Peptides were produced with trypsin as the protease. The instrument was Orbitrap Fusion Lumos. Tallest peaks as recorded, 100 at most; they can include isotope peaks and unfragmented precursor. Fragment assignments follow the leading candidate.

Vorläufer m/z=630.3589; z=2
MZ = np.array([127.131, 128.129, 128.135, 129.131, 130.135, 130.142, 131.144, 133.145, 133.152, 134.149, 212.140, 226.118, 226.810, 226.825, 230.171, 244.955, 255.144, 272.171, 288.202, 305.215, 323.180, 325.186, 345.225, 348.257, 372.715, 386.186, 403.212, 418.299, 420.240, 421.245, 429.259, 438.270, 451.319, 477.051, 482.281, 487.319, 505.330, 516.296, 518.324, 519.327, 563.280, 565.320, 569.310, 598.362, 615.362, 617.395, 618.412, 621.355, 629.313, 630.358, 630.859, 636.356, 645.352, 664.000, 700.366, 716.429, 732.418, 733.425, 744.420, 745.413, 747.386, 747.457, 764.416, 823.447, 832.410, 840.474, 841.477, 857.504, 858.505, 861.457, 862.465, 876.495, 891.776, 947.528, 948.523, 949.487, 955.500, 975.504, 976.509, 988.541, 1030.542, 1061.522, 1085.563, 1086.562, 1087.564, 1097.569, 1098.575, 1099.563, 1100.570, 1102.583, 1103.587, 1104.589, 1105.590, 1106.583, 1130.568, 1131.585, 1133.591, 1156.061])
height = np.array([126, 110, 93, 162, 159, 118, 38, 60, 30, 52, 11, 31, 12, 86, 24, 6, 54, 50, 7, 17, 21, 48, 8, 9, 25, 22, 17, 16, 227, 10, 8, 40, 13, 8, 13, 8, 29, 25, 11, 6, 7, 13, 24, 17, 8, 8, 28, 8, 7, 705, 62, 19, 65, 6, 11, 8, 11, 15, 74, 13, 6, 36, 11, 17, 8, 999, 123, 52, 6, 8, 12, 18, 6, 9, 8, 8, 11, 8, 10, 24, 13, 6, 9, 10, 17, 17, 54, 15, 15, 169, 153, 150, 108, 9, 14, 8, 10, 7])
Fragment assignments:
127.131,reporter ion
128.129,reporter ion
128.135,reporter ion
129.131,reporter ion
130.135,reporter ion
130.142,reporter ion
131.144,reporter ion
133.145,reporter ion
133.152,reporter ion
134.149,reporter ion
226.118,PQ internal
255.144,y2-17
272.171,y2
305.215,intact tag
325.186,PQV internal
386.186,y3-17
403.212,y3
420.240,b1
421.245,b1+i
438.270,PQVI internal
516.296,y4
569.310,PQVIM internal
615.362,y5
621.355,precursor-18^2
630.358,precursor^2
630.859,precursor^2+i
645.352,b3
716.429,a4
744.420,b4
823.447,y7-17
840.474,y7
841.477,y7+i
857.504,b5
858.505,b5+i
988.541,b6
Interpretation: [+304.2071]-DPQVIMPR (99%)
Calculated monoisotopic mass: 1258.7028 Da
Error: +0.3 ppm
Bond coverage: 5 of 7
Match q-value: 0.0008
Precursor neutral mass: 1258.703 Da
Likely interfering peptide: [+304.2071]-LSLEEANQAM[+15.9949]HGLR/3 at m/z 630.33, with y2 288.202, y3 345.225, y4 482.281, b2 505.330, b3 618.412, y5 629.313, b4 747.457, b5 876.495